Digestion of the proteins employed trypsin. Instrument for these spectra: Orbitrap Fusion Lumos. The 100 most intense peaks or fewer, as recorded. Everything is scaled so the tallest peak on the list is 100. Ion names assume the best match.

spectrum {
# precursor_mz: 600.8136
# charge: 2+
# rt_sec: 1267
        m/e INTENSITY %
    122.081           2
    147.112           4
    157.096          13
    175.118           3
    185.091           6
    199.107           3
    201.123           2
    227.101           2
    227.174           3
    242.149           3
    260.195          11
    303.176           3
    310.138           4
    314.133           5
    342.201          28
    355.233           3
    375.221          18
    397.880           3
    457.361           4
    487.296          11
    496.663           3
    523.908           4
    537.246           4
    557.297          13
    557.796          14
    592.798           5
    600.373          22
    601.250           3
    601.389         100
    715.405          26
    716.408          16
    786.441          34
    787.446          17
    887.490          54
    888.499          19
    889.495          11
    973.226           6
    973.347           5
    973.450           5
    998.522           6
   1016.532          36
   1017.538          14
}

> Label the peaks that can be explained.
y1 +R at 175.118 | y2 +Q at 303.176 | y4 +AL at 487.296 | y6 +DL at 715.405 | y7 +A at 786.441 | y8 +T at 887.490 | y9 +E at 1016.532 | y10 2+ +P at 557.297 | b2 +SP at 185.091 | b3 +E at 314.133 | y9-H2O at 998.522 | a2 at 157.096 | int(PE-CO) at 199.107 | int(PE) at 227.101 | int(LQ) at 242.149 | y10 2+ 13C at 557.796 | y6 13C at 716.408 | y7 13C at 787.446 | y8 13C at 888.499 | y8 13C2 at 889.495 | y9 13C at 1017.538

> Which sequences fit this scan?
SPETADLALQR 0.99

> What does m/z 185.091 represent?
The ion b2 gives the peak at m/z 185.091; it corresponds to the first 2 residues (SP), charge 1+.